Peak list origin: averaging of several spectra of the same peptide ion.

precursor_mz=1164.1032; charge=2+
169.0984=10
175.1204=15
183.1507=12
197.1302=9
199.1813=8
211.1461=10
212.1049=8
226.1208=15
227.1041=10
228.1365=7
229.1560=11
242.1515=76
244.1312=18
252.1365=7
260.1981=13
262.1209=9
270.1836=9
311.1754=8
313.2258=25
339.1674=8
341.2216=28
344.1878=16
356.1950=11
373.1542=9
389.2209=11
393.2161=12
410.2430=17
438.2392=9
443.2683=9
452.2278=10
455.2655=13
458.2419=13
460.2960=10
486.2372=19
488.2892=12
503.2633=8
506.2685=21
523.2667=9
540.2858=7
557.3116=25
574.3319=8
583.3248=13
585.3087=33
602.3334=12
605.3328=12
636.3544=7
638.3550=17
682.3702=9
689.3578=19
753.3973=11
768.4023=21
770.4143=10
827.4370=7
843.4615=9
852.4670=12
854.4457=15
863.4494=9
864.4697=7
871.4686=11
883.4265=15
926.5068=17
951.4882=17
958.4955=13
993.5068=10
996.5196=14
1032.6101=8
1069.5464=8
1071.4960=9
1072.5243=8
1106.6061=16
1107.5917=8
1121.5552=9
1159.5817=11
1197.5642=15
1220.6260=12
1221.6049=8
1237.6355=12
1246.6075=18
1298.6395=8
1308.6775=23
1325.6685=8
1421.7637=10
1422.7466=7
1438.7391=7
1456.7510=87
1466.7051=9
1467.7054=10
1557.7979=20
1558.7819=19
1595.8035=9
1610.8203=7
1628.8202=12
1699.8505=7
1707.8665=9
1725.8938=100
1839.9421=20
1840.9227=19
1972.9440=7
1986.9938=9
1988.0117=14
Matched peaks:
y2: 260.1981
y4: 506.2685
y5: 605.3328
y6: 768.4023
y7: 883.4265
y8: 996.5196
y9: 1159.5817
y10: 1246.6075
y12: 1456.7510
y13: 1557.7979
y14: 1628.8202
y15: 1725.8938
y15²⁺: 863.4494
y16: 1839.9421
y17: 1986.9938
b3: 242.1515
b4: 341.2216
b5: 488.2892
b6: 602.3334
b8: 770.4143
b9: 871.4686
y12-H2O: 1438.7391
y14-H2O: 1610.8203
y15-H2O: 1707.8665
b6-NH3: 585.3087
b7-NH3: 682.3702
b8-NH3: 753.3973
b9-NH3: 854.4457
b10-NH3: 951.4882
a4: 313.2258
a5: 460.2960
a6: 574.3319
int(PA): 169.0984
int(PL-CO): 183.1507
int(PL): 211.1461
int(NP): 212.1049
int(DK): 244.1312
int(FN): 262.1209
int(GLV): 270.1836
int(VFNP): 458.2419
int(PLSYLD): 689.3578
y13 M+1: 1558.7819
y16 M+1: 1840.9227
y17 M+1: 1988.0117
Best hit: AGLVFNPATPLSYLDYVMDKL - near certain, 99%
PTMs: none | Molecular formula: C109H167N23O31S | Calculated mass: 2326.1919 Da | Matched intensity: 58% | Backbone bonds with an ion: 15 of 20

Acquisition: Organism(s): Escherichia coli. Precursors were fragmented using HCD.